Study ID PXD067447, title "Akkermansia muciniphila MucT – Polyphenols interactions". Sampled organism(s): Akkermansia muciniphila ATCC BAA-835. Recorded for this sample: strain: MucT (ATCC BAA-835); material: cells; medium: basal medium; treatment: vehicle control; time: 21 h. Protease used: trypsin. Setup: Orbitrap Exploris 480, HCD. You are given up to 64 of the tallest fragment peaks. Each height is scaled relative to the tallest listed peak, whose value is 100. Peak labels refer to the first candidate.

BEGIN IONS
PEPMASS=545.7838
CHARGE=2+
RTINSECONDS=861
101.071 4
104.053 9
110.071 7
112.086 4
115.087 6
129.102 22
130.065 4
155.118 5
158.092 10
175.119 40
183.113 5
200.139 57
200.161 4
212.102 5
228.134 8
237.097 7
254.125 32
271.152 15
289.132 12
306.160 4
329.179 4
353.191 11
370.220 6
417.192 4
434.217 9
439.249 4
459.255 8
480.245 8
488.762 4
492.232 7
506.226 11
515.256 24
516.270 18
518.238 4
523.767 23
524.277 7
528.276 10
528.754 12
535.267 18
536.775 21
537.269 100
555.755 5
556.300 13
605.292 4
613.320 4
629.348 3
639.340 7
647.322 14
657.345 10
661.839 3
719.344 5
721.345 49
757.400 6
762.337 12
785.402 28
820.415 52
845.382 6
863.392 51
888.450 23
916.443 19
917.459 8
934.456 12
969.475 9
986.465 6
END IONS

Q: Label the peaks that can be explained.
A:
537.269 → precursor-NH3++
820.415 → y6
721.345 → y5
175.119 → y1
254.125 → b2-NH3
785.402 → b6
888.450 → a7
536.775 → precursor-H2O++
916.443 → b7
535.267 → y4
271.152 → b2
556.300 → b4
289.132 → y2-NH3
353.191 → b3-NH3
657.345 → b5
158.092 → y1-NH3
104.053 → immonium M
434.217 → y3
480.245 → y7-NH3++
639.340 → b5-H2O
370.220 → b3
488.762 → y7++
417.192 → y3-NH3
329.179 → b5++
306.160 → y2
518.238 → y4-NH3
101.071 → immonium Q
112.086 → immonium R-NH3
629.348 → a5

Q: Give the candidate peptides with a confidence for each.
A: NRVWTQMR
Probability: 99%

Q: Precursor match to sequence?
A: The mass error is +2.6 ppm, as the calculated m/z is 545.7824.